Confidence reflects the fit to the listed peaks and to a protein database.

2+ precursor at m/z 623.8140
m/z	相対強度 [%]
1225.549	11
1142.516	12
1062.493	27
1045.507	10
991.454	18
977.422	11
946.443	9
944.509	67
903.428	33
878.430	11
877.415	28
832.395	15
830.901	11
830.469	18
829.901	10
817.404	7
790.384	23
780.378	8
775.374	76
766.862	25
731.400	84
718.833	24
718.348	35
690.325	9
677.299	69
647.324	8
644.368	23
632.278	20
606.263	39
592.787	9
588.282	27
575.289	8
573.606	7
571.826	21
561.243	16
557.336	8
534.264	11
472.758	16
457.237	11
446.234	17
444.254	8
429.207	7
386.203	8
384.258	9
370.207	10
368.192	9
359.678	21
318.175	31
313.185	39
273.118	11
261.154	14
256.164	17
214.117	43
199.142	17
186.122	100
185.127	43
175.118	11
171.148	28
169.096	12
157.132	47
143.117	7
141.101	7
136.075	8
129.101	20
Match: (+57.02)-VGVGPGSVC(+57.02)TTR (confidence 0.35); none of these (confidence 0.65)
Identified fragments: 175.118 is y1; 877.415 is y8; 214.117 is b2; 313.185 is b3; 370.207 is b4; 129.101 is a1; 186.122 is a2

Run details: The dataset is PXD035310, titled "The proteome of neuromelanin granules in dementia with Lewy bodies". The sample was prepared from Homo sapiens. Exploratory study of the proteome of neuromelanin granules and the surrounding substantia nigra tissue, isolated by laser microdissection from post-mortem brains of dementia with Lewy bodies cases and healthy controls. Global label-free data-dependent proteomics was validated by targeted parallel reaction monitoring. The proteins had been digested by trypsin. The instrument in this experiment was Orbitrap Fusion Lumos; ions were fragmented by HCD.